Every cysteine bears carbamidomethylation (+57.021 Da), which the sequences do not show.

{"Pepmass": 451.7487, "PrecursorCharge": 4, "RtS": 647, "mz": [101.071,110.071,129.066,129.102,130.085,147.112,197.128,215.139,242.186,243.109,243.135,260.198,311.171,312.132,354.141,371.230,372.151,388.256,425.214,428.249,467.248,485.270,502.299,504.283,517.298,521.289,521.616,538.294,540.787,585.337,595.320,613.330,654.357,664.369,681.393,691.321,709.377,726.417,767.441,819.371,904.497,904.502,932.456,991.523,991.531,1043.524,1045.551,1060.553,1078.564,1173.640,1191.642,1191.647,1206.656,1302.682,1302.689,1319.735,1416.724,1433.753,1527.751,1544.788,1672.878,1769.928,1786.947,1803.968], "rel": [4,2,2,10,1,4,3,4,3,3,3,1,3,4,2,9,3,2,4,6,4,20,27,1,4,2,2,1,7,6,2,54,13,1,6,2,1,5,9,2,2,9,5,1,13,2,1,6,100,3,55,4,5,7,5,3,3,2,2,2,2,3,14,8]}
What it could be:
1. KLEGGQISSHIHEQLK, firm, 99%
Monoisotopic mass: 1802.9639 Da; Precursor mass error: +1.0 ppm; Explained intensity: 67%; Backbone bonds with an ion: 14 of 15; Residues whose order the peaks leave open: K1-L2
Annotated peaks: imm. Q = 101.071, imm. H = 110.071, y1-H2O = 129.102, y1-NH3 = 130.085, y1 = 147.112, internal LE-CO = 215.139, b2 = 242.186, internal GGQ = 243.109, internal LE = 243.135, y2 = 260.198, internal SSH = 312.132, b3 = 371.230, internal EGGQ = 372.151, y3 = 388.256, internal ISSH = 425.214, b4 = 428.249, b5 = 485.270, y4 = 517.298, a6 = 585.337, b6-H2O = 595.320, b6 = 613.330, y5 = 654.357, b7 = 726.417, y6 = 767.441, y7 = 904.502, y8 = 991.531, y9-H2O = 1060.553, y9 = 1078.564, y10-H2O = 1173.640, y10 = 1191.647, y11-NH3 = 1302.682, b13 = 1416.724, y13 = 1433.753, b14-NH3 = 1527.751, b14 = 1544.788, precursor = 1803.968

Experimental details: Sample details: organism: Schwanniomyces etchellsii; strain: CECT 11406; material: yeast cells. Peptides were produced with trypsin as the protease. The peptides were measured on TripleTOF 6600+.